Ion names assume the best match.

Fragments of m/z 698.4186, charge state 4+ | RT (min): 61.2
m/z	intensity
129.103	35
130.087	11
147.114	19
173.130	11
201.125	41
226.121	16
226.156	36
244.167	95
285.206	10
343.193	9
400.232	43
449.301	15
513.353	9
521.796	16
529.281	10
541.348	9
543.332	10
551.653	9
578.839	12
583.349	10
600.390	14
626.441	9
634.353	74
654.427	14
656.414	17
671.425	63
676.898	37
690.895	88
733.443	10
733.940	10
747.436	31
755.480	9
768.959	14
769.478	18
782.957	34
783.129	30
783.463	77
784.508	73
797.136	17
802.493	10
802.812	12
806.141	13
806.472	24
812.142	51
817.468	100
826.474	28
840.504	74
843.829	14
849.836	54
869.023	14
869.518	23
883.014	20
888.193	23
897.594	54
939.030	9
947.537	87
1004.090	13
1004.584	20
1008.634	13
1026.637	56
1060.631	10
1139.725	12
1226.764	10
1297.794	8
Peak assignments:
- y1+ +K, 147.114
- y2+ +P, 244.167
- y5+ +RSL, 600.390
- y6+ +A, 671.425
- y7+ +L, 784.508
- y8+ +L, 897.594
- y8++, 449.301
- y9+ +E, 1026.637
- y10+ +I, 1139.725
- y11+ +S, 1226.764
- y12+ +A, 1297.794
- y23+++, 888.193
- b2+ +KR, 285.206
- b3+ +D, 400.232
- b4+ +E, 529.281
- b5++ +R, 343.193
- b8++ +PLF, 521.796
- b10++ +PQ, 634.353
- b11++ +I, 690.895
- b12++ +L, 747.436
- b13++ +A, 782.957
- b14++ +S, 826.474
- b15++ +I, 883.014
- b16++ +E, 947.537
- b18++ +LL, 1060.631
- b20+++ +AR, 783.129
- b21+++ +S, 812.142
- b22+++ +L, 849.836
- y1-H2O+, 129.103
- y1-NH3+, 130.087
- y2-H2O+, 226.156
- y9-H2O+, 1008.634
- b14-H2O++, 817.468
- b16-NH3++, 939.030
- int(SI-CO), 173.130
- int(SI), 201.125
- int(PQ), 226.121
- b20+++ isotope, 783.463
Peptide: KRDERPLFPQILASIELLARSLPK
Confidence: very strong, 99%
Modifications: none
Chemical formula: C127H216N36O34
Theoretical neutral mass: 2789.6280 Da
Precursor error: +6.2 ppm
Matched intensity: 76%
Bonds covered: 20 of 23
From protein: Serine/threonine-protein kinase B-raf (BRAF, P15056)
Protein positions: 700-723
Taxon: Homo sapiens

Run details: This one is from Homo sapiens. Proteolysis was carried out with trypsin. MS2 fragmentation method: HCD.